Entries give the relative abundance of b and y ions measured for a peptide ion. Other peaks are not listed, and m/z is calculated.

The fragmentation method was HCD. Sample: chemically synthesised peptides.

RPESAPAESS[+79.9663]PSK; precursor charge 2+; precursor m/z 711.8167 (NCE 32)
147.113 210 y1
234.145 100 y2
254.161 220 b2
319.666 10 b6^2
331.198 829 y3
383.204 150 b3
419.706 40 b8^2
470.236 80 b4
498.196 40 y4
541.273 270 b5
585.228 120 y5
638.326 30 b6
709.363 190 b7
714.271 30 y6
838.405 999 b8
882.360 80 y8
925.437 140 b9
953.398 10 y9
1040.430 50 y10
1092.436 20 b10
1266.525 40 y12

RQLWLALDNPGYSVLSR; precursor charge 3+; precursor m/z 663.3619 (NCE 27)
175.119 61 y1
262.151 131 y2
285.167 20 b2
292.669 61 b4^2
349.211 61 b5^2
375.235 202 y3
384.729 212 b6^2
398.251 91 b3
439.740 999 y8^2
441.271 81 b7^2
474.303 172 y4
496.762 111 y9^2
498.785 40 b8^2
555.806 91 b9^2
561.336 515 y5
584.330 202 b4
604.333 30 b10^2
632.844 50 b11^2
646.336 40 y12^2
697.414 464 b5
714.375 20 b12^2
724.399 293 y6
757.891 30 b13^2
768.452 777 b6
781.420 464 y7
807.425 20 b14^2
878.473 818 y8
881.536 212 b7
907.483 30 b16^2
992.516 172 y9
996.562 394 b8
1107.543 141 y10
1110.605 494 b9
1220.627 40 y11
1264.680 50 b11

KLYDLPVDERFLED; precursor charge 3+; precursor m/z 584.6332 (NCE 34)
134.045 999 y1
242.186 120 b2
263.087 120 y2
365.710 70 b6^2
376.171 20 y3
405.250 100 b3
520.277 310 b4
560.269 60 y9^2
615.330 160 b10^2
633.361 949 b5
679.341 60 y5
688.864 120 b11^2
730.413 30 b6
745.406 90 b12^2
808.384 160 y6
809.927 60 b13^2
829.482 50 b7
923.411 380 y7
944.509 30 b8
1022.479 80 y8
1119.532 20 y9

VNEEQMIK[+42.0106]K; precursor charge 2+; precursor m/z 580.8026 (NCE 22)
147.113 320 y1
214.119 619 b2
317.218 370 y2
343.161 220 b3
430.302 190 y3
472.204 130 b4
474.247 80 y7^2
531.268 410 y8^2
561.343 300 y4
600.262 80 b5
689.401 350 y5
731.303 80 b6
818.444 450 y6
844.387 120 b7
947.487 999 y7
1014.492 240 b8
1061.530 250 y8

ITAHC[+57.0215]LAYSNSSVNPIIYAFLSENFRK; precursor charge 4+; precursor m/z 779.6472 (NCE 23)
147.113 33 y1
215.139 67 b2
384.197 100 b7^2
423.235 33 b4
465.729 133 b8^2
509.245 166 b9^2
533.296 133 y13^3
564.325 33 y4
566.266 133 b10^2
571.310 100 y14^3
583.266 67 b5
609.782 366 b11^2
637.830 33 y10^2
653.298 67 b12^2
693.368 67 y5
696.350 166 b6
700.369 33 y18^3
750.914 67 y12^2
767.387 866 b7
799.440 999 y13^2
856.462 932 y14^2
893.484 100 y7
898.451 33 y23^3
905.996 533 y15^2
930.450 433 b8
949.512 500 y16^2
990.492 67 b26^3
993.028 366 y17^2
1017.482 200 b9
1040.552 100 y8
1050.050 200 y18^2
1093.566 166 y19^2
1111.589 33 y9
1131.525 67 b10
1274.653 100 y10
1276.628 33 b23^2
1387.737 67 y11

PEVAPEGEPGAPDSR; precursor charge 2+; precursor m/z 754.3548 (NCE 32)
175.119 30 y1
227.103 699 b2
262.151 350 y2
326.171 509 b3
397.208 260 b4
474.231 80 y4
494.261 20 b5
545.268 10 y5
556.254 140 y11^2
591.773 50 y12^2
602.289 30 y6
623.304 10 b6
680.325 10 b7
699.342 470 y7
809.368 40 b8
828.385 30 y8
885.406 150 y9
1014.449 50 y10
1034.479 20 b11
1111.501 999 y11
1182.539 230 y12
1281.607 100 y13
1410.650 30 y14

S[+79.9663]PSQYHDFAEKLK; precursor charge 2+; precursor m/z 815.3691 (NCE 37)
147.113 929 y1
260.197 999 y2
265.058 220 b2
388.292 490 y3
494.267 150 y8^2
517.334 190 y4
575.798 90 y9^2
588.372 220 y5
639.828 80 y10^2
731.870 180 y12^2
735.440 460 y6
850.467 549 y7
987.526 789 y8
1150.589 480 y9
1278.648 250 y10
1365.680 110 y11

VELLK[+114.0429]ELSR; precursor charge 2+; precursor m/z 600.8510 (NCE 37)
175.119 460 y1
229.118 949 b2
262.151 190 y2
342.202 240 b3
373.711 60 y5^2
375.235 210 y3
430.253 140 y6^2
455.286 60 b4
486.795 90 y7^2
504.278 480 y4
746.416 999 y5
859.500 809 y6
972.584 959 y7

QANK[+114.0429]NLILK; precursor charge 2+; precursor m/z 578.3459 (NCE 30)
147.113 839 y1
200.103 110 b2
260.197 999 y2
314.146 40 b3
373.281 300 y3
392.209 20 b6^2
421.777 60 y6^2
448.751 20 b7^2
478.798 140 y7^2
486.365 160 y4
514.317 30 y8^2
600.408 390 y5
783.411 50 b6
842.546 160 y6
896.495 60 b7
956.589 290 y7
1009.579 50 b8
1027.626 80 y8

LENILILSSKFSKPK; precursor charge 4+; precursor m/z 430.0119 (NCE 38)
147.113 160 y1
243.134 539 b2
244.166 579 y2
357.177 999 b3
367.732 70 y6^2
372.261 70 y3
411.248 90 y7^2
454.764 280 y8^2
459.293 150 y4
470.261 310 b4
511.306 200 y9^2
535.319 20 y14^3
556.340 20 b10^2
567.848 50 y10^2
583.345 80 b5
606.361 390 y5
696.429 10 b6
734.456 100 y6
821.488 100 y7
908.520 190 y8
1021.604 60 y9

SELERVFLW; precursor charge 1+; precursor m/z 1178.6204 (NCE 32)
205.097 80 y1
217.082 280 b2
318.181 130 y2
330.166 370 b3
459.209 260 b4
615.310 799 b5
714.378 150 b6
720.419 769 y5
861.446 370 b7
962.546 999 y7
974.531 749 b8

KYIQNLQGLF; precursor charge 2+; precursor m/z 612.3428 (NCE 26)
166.086 619 y1
279.170 120 y2
292.166 20 b2
336.192 50 y3
380.721 40 b6^2
405.250 100 b3
444.751 50 b7^2
464.250 100 y4
473.261 400 b8^2
529.803 50 b9^2
533.308 50 b4
577.334 30 y5
647.351 60 b5
760.435 140 b6
819.436 30 y7
888.494 320 b7
945.515 999 b8
1058.599 509 b9

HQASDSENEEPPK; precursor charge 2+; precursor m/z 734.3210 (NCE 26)
244.166 90 y2
266.125 649 b2
337.162 90 b3
341.218 999 y3
424.194 30 b4
470.261 110 y4
499.694 30 b9^2
539.221 110 b5
599.304 20 y5
665.792 180 y12^2
713.346 60 y6
755.295 40 b7
842.389 20 y7
869.338 30 b8
929.421 140 y8
998.381 120 b9
1044.448 60 y9
1127.424 649 b10
1131.480 180 y10
1202.517 759 y11
1224.476 20 b11
1330.576 140 y12

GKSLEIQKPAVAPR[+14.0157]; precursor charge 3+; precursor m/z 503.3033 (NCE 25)
186.124 240 b2
273.156 30 b3
312.695 390 y6^2
357.224 60 y3
376.742 60 y7^2
386.240 30 b4
440.772 20 y8^2
456.293 90 y4
491.290 10 b9^2
497.314 240 y9^2
515.282 60 b5
527.330 70 y5
561.835 150 y10^2
618.377 160 y11^2
624.383 579 y6
628.366 90 b6
661.893 999 y12^2
752.478 60 y7
756.425 130 b7
880.536 10 y8
884.520 110 b8